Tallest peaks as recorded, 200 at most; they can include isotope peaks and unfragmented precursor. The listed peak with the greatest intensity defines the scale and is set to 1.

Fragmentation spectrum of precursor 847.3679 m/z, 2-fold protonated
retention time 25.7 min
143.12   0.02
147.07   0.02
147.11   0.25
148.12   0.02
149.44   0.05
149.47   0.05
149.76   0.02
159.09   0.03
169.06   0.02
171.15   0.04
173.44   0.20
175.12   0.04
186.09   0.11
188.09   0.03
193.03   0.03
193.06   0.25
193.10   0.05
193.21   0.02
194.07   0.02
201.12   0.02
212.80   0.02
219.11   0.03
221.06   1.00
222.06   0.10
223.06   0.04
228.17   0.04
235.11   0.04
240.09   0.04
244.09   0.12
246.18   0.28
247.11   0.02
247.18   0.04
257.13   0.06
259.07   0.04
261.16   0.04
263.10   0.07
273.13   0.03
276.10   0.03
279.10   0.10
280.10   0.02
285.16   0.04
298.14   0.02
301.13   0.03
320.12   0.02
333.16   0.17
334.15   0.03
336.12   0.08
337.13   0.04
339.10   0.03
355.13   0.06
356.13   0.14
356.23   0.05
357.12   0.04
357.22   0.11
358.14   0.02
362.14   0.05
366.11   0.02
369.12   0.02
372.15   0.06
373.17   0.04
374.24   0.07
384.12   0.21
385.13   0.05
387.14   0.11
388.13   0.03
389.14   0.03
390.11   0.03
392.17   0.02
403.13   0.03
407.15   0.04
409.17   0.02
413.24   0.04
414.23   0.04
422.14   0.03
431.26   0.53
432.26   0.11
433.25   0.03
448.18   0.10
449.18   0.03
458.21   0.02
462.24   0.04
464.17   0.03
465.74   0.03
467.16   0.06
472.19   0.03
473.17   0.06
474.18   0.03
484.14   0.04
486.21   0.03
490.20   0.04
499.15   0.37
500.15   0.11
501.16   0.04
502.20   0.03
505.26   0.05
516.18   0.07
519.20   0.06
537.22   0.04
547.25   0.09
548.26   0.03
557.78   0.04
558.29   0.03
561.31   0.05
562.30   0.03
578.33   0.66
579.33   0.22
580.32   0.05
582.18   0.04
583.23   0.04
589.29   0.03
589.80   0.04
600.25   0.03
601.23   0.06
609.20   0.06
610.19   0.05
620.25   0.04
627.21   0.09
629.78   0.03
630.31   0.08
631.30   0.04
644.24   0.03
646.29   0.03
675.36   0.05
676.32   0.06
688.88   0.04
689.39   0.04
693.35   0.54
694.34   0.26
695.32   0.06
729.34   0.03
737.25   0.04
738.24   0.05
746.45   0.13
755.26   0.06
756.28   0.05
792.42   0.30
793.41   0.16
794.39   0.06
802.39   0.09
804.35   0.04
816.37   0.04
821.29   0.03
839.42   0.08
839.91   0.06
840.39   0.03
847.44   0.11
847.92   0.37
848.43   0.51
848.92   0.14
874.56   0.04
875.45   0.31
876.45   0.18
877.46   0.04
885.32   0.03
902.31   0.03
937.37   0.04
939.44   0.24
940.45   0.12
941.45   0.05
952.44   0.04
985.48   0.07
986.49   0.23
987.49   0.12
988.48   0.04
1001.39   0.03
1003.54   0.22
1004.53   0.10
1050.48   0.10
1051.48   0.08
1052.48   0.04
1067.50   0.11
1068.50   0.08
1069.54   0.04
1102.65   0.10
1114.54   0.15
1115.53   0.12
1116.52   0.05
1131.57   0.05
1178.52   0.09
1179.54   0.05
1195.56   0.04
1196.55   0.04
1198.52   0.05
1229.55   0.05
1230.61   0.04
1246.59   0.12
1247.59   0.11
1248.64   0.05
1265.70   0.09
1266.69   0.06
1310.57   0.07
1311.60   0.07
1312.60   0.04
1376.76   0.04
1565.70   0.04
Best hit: M[Dioxidation]GYDQQM[Oxidation]VDFGQVK
Conf.: 90%
Monoisotopic mass: 1692.7124 Da
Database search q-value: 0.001
From protein: 2-hydroxyglutaryl-CoA dehydratase D-component (hgdB, D5RC19)
Position in protein: 354-367
Protein's organism: Fusobacterium nucleatum
Annotated peaks: 147.11 -> y1 | 148.12 -> y1 13C | 186.09 -> int. GQ | 193.06 -> a2 | 194.07 -> a2 13C | 219.11 -> int. M[Oxidation]V-CO | 221.06 -> b2 | 222.06 -> b2 13C | 228.17 -> y2-H2O | 235.11 -> int. DF-CO | 244.09 -> int. DQ | 246.18 -> y2 | 247.11 -> int. M[Oxidation]V | 247.18 -> y2 13C | 257.13 -> int. QQ | 263.10 -> int. DF | 276.10 -> int. QM[Oxidation] | 279.10 -> int. YD | 280.10 -> int. YD 13C | 285.16 -> int. GQV | 320.12 -> int. DFG | 333.16 -> int. FGQ | 336.12 -> int. GYD | 356.13 -> a3 | 356.23 -> y3-H2O | 357.22 -> y3-NH3 | 366.11 -> b3-H2O | 374.24 -> y3 | 384.12 -> b3 | 385.13 -> b3 13C | 407.15 -> int. YDQ | 414.23 -> y4-NH3 | 431.26 -> y4 | 448.18 -> int. DFGQ | 464.17 -> int. GYDQ | 490.20 -> int. QM[Oxidation]VD | 499.15 -> b4 | 500.15 -> b4 13C | 501.16 -> b4 13C2 | 561.31 -> y5-NH3 | 578.33 -> y5 | 579.33 -> y5 13C | 589.29 -> y10-H2O^2+ | 609.20 -> b5-H2O | 610.19 -> b5-NH3 | 627.21 -> b5 | 676.32 -> y6-NH3 | 693.35 -> y6 | 737.25 -> b6-H2O | 738.24 -> b6-NH3 | 755.26 -> b6 | 792.42 -> y7 | 875.45 -> y8-CH4SO | 876.45 -> y8-CH4SO 13C | 877.46 -> y8-CH4SO 13C2 | 902.31 -> b7 | 937.37 -> b8-CH4SO | 939.44 -> y8 | 940.45 -> y8 13C | 941.45 -> y8 13C2 | 1050.48 -> y9-NH3 | 1051.48 -> y9-NH3 13C | 1052.48 -> y9-NH3 13C2 | 1067.50 -> y9 | 1068.50 -> y9 13C | 1131.57 -> y10-CH4SO | 1195.56 -> y10 | 1246.59 -> y11-CH4SO | 1247.59 -> y11-CH4SO 13C

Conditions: Source species: Fusobacterium nucleatum subsp. nucleatum ATCC 23726. Sample conditions: strain: ATCC 23726. Protease: trypsin. The fragmentation method was HCD, and the measurements were made on Orbitrap Fusion.